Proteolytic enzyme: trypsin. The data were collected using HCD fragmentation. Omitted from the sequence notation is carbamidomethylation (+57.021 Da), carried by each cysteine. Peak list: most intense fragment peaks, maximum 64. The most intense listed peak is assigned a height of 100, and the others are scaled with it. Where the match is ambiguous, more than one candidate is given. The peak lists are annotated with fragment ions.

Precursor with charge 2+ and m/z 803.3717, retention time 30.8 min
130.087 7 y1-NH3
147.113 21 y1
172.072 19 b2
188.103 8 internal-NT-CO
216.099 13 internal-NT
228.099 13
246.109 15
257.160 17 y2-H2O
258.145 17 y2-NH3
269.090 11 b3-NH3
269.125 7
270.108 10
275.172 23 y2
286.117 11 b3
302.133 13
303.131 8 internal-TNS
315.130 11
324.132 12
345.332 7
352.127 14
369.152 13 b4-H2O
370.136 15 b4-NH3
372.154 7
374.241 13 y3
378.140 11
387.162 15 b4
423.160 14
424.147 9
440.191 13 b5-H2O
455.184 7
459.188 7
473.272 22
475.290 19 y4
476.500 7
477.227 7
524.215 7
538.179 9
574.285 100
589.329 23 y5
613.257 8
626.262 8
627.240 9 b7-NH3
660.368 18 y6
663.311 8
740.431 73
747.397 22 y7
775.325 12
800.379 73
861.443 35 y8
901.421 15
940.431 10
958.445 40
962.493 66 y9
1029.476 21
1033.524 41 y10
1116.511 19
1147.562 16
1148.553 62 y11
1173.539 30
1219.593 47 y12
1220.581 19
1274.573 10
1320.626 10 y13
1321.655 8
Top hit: GNNTAN[Deamidated]ATNSANTVQK
Match confidence: 0.90
Mods: deamidation on N6
Elemental formula: C62H104N22O28
Error: -6.3 ppm
Explained intensity: 46%
Cleavages seen: 14 of 15
Measured neutral mass: 1604.729 Da